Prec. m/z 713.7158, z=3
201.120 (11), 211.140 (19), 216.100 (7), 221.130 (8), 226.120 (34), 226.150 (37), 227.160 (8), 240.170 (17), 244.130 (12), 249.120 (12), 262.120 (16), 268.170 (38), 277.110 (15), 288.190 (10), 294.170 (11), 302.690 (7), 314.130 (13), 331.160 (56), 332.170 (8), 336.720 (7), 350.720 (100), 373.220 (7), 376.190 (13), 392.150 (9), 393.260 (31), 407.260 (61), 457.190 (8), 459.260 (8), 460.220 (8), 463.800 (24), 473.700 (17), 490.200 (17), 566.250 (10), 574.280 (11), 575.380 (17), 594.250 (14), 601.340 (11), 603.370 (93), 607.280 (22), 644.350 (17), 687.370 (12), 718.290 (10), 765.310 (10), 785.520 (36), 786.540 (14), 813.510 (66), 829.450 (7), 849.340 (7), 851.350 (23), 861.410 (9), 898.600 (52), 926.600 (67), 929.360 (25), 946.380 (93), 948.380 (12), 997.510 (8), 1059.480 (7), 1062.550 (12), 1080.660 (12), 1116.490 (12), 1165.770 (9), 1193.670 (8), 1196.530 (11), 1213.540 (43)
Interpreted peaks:
y4	490.200
y6	718.290
y7	849.340
y8	946.380
y8++	473.700
y9	1059.480
y10	1116.490
y11	1213.540
y11++	607.280
b2	294.170
b5	603.370
b6++	350.720
b7	813.510
b7++	407.260
b8	926.600
b8++	463.800
b10	1080.660
y8-NH3	929.360
y11-NH3	1196.530
a5	575.380
a7	785.520
a8	898.600
internal PMNN	457.190
internal PMNNH	594.250
Sequence: HRIPVPILPGLPMNNHGNY (0.99)
Modifications: none
Calculated monoisotopic mass: 2138.1207 Da
Mass error: +2.3 ppm
Explained intensity: 58%
Bonds covered: 11 of 18
From protein: Electron transfer flavoprotein-ubiquinone oxidoreductase, mitochondrial (Etfdh, Q6UPE1)
Location: 153-171

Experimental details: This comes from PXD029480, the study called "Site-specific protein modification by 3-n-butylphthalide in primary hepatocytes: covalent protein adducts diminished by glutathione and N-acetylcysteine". Material from Rattus norvegicus was analysed. The proteins had been digested by trypsin. Acquisition was done on Q Exactive HF-X.